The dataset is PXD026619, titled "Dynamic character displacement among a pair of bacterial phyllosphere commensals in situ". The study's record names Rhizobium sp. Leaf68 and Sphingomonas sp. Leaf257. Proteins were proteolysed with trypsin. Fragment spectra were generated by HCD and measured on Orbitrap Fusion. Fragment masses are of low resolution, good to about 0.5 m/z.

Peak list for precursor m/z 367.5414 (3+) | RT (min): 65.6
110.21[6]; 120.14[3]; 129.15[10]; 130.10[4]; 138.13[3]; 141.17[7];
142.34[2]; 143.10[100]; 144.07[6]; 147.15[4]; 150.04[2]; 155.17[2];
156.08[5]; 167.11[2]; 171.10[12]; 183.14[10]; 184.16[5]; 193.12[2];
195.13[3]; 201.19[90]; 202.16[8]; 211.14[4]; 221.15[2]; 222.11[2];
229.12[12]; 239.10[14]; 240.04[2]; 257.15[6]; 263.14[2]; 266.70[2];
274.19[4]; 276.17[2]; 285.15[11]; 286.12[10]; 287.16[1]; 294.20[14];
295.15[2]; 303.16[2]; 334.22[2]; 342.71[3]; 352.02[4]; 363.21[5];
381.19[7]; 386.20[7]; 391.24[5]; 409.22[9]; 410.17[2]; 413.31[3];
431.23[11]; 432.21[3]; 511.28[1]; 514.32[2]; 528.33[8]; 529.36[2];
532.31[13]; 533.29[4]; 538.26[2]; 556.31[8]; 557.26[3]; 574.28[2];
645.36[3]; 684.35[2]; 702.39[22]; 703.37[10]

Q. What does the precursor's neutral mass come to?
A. The calculation (m/z − 1.00728) × 3 returns 1099.602 Da.

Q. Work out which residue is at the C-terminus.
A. Lysine, K.

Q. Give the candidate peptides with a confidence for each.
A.
1) GLDLGLTHFK (prob. 99%)

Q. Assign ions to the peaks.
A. [(147.15, "y1+ +K"), (294.20, "y2+ +F"), (431.23, "y3+ +H"), (532.31, "y4+ +T"), (645.36, "y5+ +L"), (702.39, "y6+ +G"), (171.10, "b2+ +GL"), (285.15, "b6++"), (129.15, "y1-H2O+"), (684.35, "y6-H2O+"), (381.19, "b4-H2O+"), (143.10, "a2+"), (229.12, "b5++ or y6-H2O+++"), (110.21, "immonium H"), (120.14, "immonium F"), (432.21, "y3+ 13C"), (533.29, "y4+ 13C"), (703.37, "y6+ 13C")]

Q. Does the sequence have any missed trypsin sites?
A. The peptide contains none.

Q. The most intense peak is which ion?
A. m/z 143.10 corresponds to a2+, i.e. the first 2 residues (GL), charge 1+, minus CO.

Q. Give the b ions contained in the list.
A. b2 and b6.